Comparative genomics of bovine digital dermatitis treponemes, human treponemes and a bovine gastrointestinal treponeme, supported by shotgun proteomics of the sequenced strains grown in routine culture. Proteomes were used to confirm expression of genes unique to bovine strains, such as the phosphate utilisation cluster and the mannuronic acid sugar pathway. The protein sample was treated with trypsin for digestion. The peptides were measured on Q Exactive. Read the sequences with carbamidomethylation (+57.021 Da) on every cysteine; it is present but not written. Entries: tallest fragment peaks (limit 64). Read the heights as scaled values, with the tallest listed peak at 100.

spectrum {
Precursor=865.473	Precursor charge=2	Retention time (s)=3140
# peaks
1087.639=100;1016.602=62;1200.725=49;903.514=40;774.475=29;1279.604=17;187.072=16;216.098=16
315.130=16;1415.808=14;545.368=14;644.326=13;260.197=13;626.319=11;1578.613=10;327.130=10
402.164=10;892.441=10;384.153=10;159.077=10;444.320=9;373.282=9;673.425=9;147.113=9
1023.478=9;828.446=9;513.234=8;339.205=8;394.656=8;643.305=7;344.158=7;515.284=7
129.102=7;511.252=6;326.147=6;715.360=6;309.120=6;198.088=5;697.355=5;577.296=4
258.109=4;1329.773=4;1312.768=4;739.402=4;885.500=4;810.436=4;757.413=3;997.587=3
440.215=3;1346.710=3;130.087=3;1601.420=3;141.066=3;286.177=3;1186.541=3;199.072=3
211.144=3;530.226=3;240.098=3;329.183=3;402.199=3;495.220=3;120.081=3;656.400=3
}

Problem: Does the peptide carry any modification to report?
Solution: The answer is no.

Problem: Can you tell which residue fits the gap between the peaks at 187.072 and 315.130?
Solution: Gap: 128.058 | Match: glutamine (Q) | Residue mass: 128.059

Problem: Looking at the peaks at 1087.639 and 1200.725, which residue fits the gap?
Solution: A residue mass of 113.084, that of leucine or isoleucine (L/I), matches the observed gap of 113.086.

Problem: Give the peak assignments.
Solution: 129.102 is y(1)-H2O | 130.087 is y(1)-NH3 | 147.113 is y(1) | 159.077 is a(2) | 187.072 is b(2) | 198.088 is internal-QS-H2O | 216.098 is internal-QS | 240.098 is internal-EQ-H2O | 258.109 is internal-EQ | 260.197 is y(2) | 286.177 is internal-TAI | 315.130 is b(3) | 326.147 is internal-QSQ-H2O | 329.183 is internal-SQL | 344.158 is internal-QSQ | 373.282 is y(3) | 384.153 is b(4)-H2O | 402.164 is b(4) | 402.199 is internal-TQTA | 444.320 is y(4) | 530.226 is b(5) | 545.368 is y(5) | 643.305 is b(6) | 656.400 is y(6)-NH3 | 673.425 is y(6) | 774.475 is y(7) | 828.446 is y(15)-NH3²⁺ | 885.500 is y(8)-H2O | 903.514 is y(8) | 1016.602 is y(9) | 1087.639 is y(10) | 1200.725 is y(11) | 1415.808 is y(13)

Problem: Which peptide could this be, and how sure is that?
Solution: GEQSQLALETQTAILK
How sure: 0.99

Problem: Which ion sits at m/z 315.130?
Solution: The annotation at m/z 315.130 is b(3), which stands for the first 3 residues (GEQ), charge 1+.

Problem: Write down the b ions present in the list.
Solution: b2, b3, b4, b5 and b6.